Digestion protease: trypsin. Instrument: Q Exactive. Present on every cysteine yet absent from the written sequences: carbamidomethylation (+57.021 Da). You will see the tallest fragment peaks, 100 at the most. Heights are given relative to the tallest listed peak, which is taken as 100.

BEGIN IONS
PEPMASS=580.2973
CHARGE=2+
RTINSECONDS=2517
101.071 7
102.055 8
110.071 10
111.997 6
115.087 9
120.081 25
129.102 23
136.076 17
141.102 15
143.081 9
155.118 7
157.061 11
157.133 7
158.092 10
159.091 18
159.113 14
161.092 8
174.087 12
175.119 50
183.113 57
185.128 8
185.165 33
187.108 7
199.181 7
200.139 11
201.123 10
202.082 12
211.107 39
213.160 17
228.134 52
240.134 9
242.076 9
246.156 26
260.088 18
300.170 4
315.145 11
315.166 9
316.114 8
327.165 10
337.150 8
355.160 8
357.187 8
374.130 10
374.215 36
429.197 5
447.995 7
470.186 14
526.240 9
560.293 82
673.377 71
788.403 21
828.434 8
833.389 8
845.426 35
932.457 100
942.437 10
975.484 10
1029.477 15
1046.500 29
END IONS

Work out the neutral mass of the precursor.
With 1.00728 as the proton mass, (m/z − 1.00728) × 2 = 1158.580 Da.

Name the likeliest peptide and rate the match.
- LNSGDIWQAR, probability 99%

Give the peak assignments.
* 101.071 = imm(Q)
* 158.092 = y1-NH3
* 159.091 = imm(W)
* 174.087 = internal-NS-CO
* 175.119 = y1
* 200.139 = a2
* 202.082 = internal-NS
* 211.107 = b2-NH3
* 228.134 = b2
* 242.076 = internal-SGD-H2O
* 246.156 = y2
* 260.088 = internal-SGD
* 300.170 = internal-IW
* 315.145 = internal-WQ
* 315.166 = b3
* 355.160 = b4-NH3
* 357.187 = y3-NH3
* 374.130 = internal-NSGD
* 374.215 = y3
* 470.186 = b5-NH3
* 560.293 = y4
* 673.377 = y5
* 788.403 = y6
* 845.426 = y7
* 932.457 = y8
* 1029.477 = y9-NH3
* 1046.500 = y9

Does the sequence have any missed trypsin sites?
Missed cleavages: none.

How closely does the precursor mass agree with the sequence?
Since the calculated m/z is 580.2964, the error works out to +1.6 ppm.

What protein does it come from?
Hfq-related domain-containing protein (Synpcc7942_1926, Q31LW3), residues 55 to 64.